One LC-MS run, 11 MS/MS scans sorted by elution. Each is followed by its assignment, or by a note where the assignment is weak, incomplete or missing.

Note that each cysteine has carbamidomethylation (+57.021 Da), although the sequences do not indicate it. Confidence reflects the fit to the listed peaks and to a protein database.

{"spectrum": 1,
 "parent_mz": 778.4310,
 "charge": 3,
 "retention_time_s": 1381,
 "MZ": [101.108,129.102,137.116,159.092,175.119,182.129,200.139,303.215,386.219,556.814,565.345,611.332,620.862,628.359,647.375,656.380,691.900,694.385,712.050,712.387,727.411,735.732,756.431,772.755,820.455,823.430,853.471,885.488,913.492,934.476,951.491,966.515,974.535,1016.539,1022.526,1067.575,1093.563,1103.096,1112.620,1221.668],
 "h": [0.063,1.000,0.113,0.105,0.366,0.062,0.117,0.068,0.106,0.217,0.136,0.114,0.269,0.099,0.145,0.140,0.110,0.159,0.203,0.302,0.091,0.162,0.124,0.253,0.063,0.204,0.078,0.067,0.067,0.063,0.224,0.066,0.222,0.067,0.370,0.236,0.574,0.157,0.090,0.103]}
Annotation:
175.12,y1
303.22,y2
565.35,y4
694.39,y5
823.43,y6
951.49,y7
1022.53,y8
1093.56,y9
1221.67,y10
611.33,y10^2
853.47,y14^2
974.54,y17^2
1067.58,y18^2
712.05,y18^3
1103.10,y19^2
735.73,y19^3
200.14,b2
386.22,b3
628.36,b6
885.49,b8
1112.62,b10
556.81,b10^2
620.86,b11^2
656.38,b12^2
691.90,b13^2
820.46,b15^2
182.13,b2-H2O
647.38,b12-H2O^2
101.11,a1
772.76,precursor-NH3^3
159.09,immonium W
712.39,y18^3 isotope
Sequence: KAWGGKKENLKAAQEEYVKR - 99%
Modifications: none; Elemental formula: C104H169N31O30; Intensity explained: 78%; Bond coverage: 14 of 19; Measured neutral mass: 2332.271 Da

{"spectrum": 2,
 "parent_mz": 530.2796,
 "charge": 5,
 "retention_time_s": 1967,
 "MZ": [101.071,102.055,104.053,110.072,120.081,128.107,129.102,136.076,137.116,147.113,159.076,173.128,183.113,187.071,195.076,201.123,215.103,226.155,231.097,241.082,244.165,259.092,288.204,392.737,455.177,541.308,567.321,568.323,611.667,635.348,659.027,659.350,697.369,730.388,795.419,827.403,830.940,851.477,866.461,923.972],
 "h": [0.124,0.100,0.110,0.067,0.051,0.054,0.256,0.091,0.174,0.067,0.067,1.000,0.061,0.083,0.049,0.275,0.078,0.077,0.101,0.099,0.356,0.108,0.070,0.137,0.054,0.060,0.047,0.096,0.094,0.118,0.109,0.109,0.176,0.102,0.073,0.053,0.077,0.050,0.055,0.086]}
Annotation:
147.11,y1
244.17,y2
392.74,y7^2
851.48,y15^2
611.67,y16^3
635.35,y17^3
659.03,y18^3
697.37,y19^3
730.39,y20^3
201.12,b2
129.10,y1-H2O
226.16,y2-H2O
183.11,b2-H2O
173.13,a2
159.08,int. DA-CO
187.07,int. DA
215.10,int. VD
231.10,int. EE-CO
241.08,int. EE-H2O
259.09,int. EE
102.06,immonium E
104.05,immonium M
110.07,immonium H
Sequence: TVEEVDAAMNARPHKVDGRVVEPK - 90%
Modifications: none; Elemental formula: C112H187N35O37S; Intensity explained: 74%; Bond coverage: 10 of 23; Measured neutral mass: 2646.362 Da

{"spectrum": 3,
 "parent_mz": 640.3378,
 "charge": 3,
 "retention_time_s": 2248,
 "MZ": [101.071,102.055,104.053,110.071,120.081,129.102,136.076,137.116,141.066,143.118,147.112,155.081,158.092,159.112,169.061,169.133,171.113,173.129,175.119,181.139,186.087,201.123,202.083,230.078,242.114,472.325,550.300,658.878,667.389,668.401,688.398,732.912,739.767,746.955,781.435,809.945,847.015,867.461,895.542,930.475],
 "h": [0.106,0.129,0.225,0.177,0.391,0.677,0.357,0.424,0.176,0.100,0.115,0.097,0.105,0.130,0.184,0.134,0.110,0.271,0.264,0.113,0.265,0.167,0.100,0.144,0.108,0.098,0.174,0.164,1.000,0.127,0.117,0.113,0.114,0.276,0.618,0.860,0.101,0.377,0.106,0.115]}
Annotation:
175.12,y1
472.33,y4
667.39,y11^2
732.91,y12^2
781.44,y13^2
809.95,y14^2
867.46,y15^2
186.09,b2
658.88,y11-NH3^2
169.06,b2-NH3
158.09,a2
155.08,int. GP
202.08,int. ND-CO
230.08,int. ND
101.07,immonium Q
102.06,immonium E
104.05,immonium M
110.07,immonium H
Sequence: ANDGPMPQTREHLLLAR - 90%
Modifications: none; Elemental formula: C81H135N27O25S; Intensity explained: 53%; Bond coverage: 7 of 16; Measured neutral mass: 1917.992 Da

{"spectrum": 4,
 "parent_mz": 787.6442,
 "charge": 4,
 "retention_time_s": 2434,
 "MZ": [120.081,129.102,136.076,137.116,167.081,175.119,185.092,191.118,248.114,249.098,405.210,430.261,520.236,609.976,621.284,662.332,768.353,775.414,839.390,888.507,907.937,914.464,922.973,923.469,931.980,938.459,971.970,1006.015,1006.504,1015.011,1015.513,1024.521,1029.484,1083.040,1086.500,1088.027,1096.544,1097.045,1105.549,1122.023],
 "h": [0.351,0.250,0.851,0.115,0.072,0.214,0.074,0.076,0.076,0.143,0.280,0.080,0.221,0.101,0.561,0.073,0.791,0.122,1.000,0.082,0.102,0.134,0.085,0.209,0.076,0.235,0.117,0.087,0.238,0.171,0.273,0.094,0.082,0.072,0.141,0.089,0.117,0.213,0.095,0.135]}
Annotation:
175.12,y1
405.21,y3
520.24,y4
621.28,y5
768.35,y6
839.39,y7
938.46,y8
907.94,y16^2
971.97,y17^2
1029.48,y18^2
1086.50,y19^2
1122.02,y20^2
931.98,b17^2
1105.55,b20^2
248.11,b2-H2O
249.10,b2-NH3
662.33,b6-NH3
775.41,b7-NH3
922.97,b17-H2O^2
923.47,b17-NH3^2
1015.01,b19-H2O^2
1015.51,b19-NH3^2
1096.54,b20-H2O^2
1097.05,b20-NH3^2
167.08,int. PS-H2O
185.09,int. PS
120.08,immonium F
136.08,immonium Y
Sequence: QHGKVEIIANDQGNRTTPSYVAFTDTER - 90%
Modifications: none; Elemental formula: C134H211N41O47; Intensity explained: 83%; Bond coverage: 13 of 27; Measured neutral mass: 3146.548 Da

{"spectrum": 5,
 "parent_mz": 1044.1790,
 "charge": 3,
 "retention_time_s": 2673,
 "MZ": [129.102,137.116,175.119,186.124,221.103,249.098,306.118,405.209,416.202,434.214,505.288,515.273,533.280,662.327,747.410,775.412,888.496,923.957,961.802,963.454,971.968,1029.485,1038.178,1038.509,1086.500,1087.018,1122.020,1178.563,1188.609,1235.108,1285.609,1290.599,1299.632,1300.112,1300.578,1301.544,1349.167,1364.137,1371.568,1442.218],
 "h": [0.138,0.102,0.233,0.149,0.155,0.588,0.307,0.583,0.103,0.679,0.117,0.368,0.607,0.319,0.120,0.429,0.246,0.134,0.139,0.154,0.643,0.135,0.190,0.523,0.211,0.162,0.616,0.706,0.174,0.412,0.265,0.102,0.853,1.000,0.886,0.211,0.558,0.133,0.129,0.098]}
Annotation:
175.12,y1
405.21,y3
1285.61,y11
971.97,y17^2
1029.49,y18^2
1086.50,y19^2
1122.02,y20^2
1178.56,y21^2
1235.11,y22^2
1299.63,y23^2
1349.17,y24^2
249.10,b2
306.12,b3
434.21,b4
533.28,b5
662.33,b6
775.41,b7
888.50,b8
1188.61,b11
963.45,y17-NH3^2
416.20,b4-H2O
515.27,b5-H2O
221.10,a2
505.29,a5
1038.18,precursor-H2O^3
1038.51,precursor-NH3^3
186.12,int. GK
Sequence: (-17.03)-QHGKVEIIANDQGNRTTPSYVAFTDTER - 90%
Modifications: cyclisation to pyroglutamate on the N-terminus; Elemental formula: C134H208N40O47; Intensity explained: 75%; Bond coverage: 13 of 27; Measured neutral mass: 3129.515 Da

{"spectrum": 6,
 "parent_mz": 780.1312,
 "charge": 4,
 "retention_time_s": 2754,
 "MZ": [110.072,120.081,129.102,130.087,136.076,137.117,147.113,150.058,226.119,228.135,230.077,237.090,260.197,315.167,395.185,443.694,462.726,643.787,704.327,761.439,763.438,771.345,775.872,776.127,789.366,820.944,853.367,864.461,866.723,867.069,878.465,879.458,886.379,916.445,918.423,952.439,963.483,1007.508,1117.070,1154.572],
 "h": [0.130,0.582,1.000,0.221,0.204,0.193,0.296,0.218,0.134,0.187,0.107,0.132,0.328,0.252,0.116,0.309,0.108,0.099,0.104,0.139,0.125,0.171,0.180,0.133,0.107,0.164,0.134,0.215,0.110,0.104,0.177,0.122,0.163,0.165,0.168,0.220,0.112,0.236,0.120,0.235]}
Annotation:
147.11,y1
260.20,y2
763.44,y6
878.47,y7
1007.51,y8
1154.57,y9
916.45,y15^2
963.48,y25^3
230.08,b3
771.35,b7
886.38,b8
443.69,b8^2
643.79,b13^2
918.42,b18^2
704.33,b20^3
866.72,b24^3
129.10,y1-H2O
130.09,y1-NH3
775.87,precursor-NH3^4
315.17,int. GEK
110.07,immonium H
120.08,immonium F
136.08,immonium Y
776.13,precursor-NH3^4 isotope
Sequence: GGDFTRHN(+0.98)GTGGKSIYGEKFEDENFILK - 90%
Modifications: deamidation on N8; Elemental formula: C138H205N37O46; Intensity explained: 70%; Bond coverage: 12 of 27; Measured neutral mass: 3116.496 Da

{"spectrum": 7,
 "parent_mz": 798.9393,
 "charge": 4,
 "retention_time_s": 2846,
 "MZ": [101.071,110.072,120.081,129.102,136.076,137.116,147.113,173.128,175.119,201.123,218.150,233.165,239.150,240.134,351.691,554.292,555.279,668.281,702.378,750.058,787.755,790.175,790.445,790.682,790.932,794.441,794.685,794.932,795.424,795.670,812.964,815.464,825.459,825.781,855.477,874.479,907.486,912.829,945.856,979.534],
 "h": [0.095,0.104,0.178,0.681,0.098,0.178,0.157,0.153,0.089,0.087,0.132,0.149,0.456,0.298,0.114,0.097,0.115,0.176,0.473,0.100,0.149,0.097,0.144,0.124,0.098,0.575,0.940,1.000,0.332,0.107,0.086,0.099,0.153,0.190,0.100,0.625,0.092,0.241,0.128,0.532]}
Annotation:
147.11,y1
218.15,y2
702.38,y8
351.69,y8^2
815.46,y9
812.96,y17^2
855.48,y25^3
874.48,y26^3
912.83,y27^3
945.86,y28^3
979.53,y29^3
129.10,y1-H2O
201.12,y2-NH3
239.15,b2-H2O
240.13,b2-NH3
120.08,b2-H2O^2
554.29,b5-H2O
555.28,b5-NH3
101.07,a1
794.44,precursor-H2O^4
794.69,precursor-NH3^4
794.93,precursor-NH3^4 isotope
Sequence: QKTVDGPSGKLWRDGRGALQNIIPASTGAAK - 90%
Modifications: none; Elemental formula: C138H230N44O43; Intensity explained: 74%; Bond coverage: 10 of 30; Measured neutral mass: 3191.728 Da

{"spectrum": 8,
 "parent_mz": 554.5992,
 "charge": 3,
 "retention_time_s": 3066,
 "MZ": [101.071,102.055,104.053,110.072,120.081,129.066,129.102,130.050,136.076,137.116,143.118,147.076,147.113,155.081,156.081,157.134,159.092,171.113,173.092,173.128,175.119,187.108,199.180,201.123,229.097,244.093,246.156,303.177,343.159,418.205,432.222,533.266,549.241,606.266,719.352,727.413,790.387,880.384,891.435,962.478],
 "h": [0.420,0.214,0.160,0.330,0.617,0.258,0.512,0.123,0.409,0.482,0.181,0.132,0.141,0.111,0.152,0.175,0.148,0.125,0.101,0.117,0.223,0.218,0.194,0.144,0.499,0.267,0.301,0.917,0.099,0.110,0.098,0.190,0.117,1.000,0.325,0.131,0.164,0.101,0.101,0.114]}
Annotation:
175.12,y1
303.18,y2
418.21,y3
549.24,y4
606.27,y5
719.35,y6
790.39,y7
891.44,y8
962.48,y9
129.07,b2
244.09,b3
343.16,b4
101.07,a2
143.12,int. VA-CO
155.08,int. AT-H2O
171.11,int. VA
173.09,int. AT
102.06,immonium E
104.05,immonium M
Sequence: GADVEEVATAIGMDQR - 99%
Modifications: none; Elemental formula: C67H112N20O27S; Intensity explained: 49%; Bond coverage: 12 of 15; Measured neutral mass: 1660.776 Da

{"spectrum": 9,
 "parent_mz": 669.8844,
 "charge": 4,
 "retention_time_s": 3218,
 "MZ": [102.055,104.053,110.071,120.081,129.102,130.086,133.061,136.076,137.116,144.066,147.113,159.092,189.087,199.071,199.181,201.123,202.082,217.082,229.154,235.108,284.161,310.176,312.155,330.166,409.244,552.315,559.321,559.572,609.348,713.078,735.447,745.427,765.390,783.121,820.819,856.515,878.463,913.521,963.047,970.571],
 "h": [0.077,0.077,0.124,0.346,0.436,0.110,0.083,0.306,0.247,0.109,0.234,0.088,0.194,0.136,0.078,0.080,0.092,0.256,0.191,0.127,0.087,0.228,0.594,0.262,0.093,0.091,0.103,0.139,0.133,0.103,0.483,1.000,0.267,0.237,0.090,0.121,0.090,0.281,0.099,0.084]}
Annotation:
147.11,y1
310.18,y2
409.24,y3
735.45,y12^2
713.08,y18^3
745.43,y19^3
783.12,y20^3
820.82,y21^3
217.08,b2
330.17,b3
129.10,y1-H2O
130.09,y1-NH3
199.07,b2-H2O
312.16,b3-H2O
189.09,a2
136.08,immonium Y
Sequence: DTILPPTRPTDKPLRLPLQDVYK - 90%
Modifications: none; Elemental formula: C122H202N32O35; Intensity explained: 60%; Bond coverage: 8 of 22; Measured neutral mass: 2675.508 Da

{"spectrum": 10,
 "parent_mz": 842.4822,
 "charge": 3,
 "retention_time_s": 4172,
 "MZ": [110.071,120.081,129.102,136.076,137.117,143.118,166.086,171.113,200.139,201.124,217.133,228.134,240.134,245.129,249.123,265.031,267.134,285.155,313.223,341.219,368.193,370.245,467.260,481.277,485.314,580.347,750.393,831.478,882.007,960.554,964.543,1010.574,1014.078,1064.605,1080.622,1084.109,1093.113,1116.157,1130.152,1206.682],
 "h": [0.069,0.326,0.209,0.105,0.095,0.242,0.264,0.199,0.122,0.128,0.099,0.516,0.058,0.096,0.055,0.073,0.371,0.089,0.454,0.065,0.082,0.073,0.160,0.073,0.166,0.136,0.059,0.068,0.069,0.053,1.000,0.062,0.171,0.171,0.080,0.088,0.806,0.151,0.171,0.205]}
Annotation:
166.09,y1
267.13,y2
750.39,y7
964.54,y18^2
1014.08,y19^2
1064.61,y20^2
1093.11,y21^2
1206.68,y24^2
171.11,b2
228.13,b3
341.22,b4
1080.62,b22^2
1130.15,b23^2
249.12,y2-H2O
1084.11,y21-H2O^2
481.28,b6-H2O
580.35,b7-H2O
143.12,a2
200.14,a3
313.22,a4
201.12,int. TV
285.16,int. GGIG
120.08,immonium F
Sequence: IGGIGTVPVGRVETGILRPGMVVTF - 90%
Modifications: none; Elemental formula: C114H193N31O31S; Intensity explained: 77%; Bond coverage: 11 of 24; Measured neutral mass: 2524.425 Da

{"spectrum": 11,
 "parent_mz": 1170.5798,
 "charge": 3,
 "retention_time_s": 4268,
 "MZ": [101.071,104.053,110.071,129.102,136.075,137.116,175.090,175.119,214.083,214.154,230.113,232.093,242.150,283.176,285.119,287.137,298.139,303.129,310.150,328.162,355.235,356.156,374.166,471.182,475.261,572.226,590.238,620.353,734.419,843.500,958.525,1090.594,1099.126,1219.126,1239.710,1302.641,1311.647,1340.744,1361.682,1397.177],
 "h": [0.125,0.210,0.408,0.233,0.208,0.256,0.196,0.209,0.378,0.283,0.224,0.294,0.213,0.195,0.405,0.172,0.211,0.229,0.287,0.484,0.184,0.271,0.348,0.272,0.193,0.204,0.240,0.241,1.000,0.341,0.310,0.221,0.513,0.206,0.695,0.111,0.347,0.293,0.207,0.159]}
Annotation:
328.16,y3
734.42,y7
1090.59,y10
1311.65,y24^2
232.09,b3
303.13,b4
374.17,b5
590.24,b7
310.15,y3-H2O
1302.64,y24-H2O^2
214.08,b3-H2O
285.12,b4-H2O
356.16,b5-H2O
471.18,b6-H2O
572.23,b7-H2O
214.15,int. QL-CO
230.11,int. TQ
242.15,int. QL
287.14,int. GSAA
101.07,immonium Q
110.07,immonium H
136.08,immonium Y
Sequence: SGSAADTQAVADAVTYQLGFHSIELNEPPLVHTA - 60%
Measured neutral mass: 3508.718 Da

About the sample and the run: The sample was taken from Homo sapiens. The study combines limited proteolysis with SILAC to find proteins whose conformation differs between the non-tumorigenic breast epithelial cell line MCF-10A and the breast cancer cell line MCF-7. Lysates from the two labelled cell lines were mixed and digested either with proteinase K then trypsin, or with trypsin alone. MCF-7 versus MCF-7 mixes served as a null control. Sample conditions: strain: MCF-7; material: cell lysate; method: SILAC, Q Exactive; silac pair: MCF-7 vs MCF-7 control. Fragmentation type: HCD.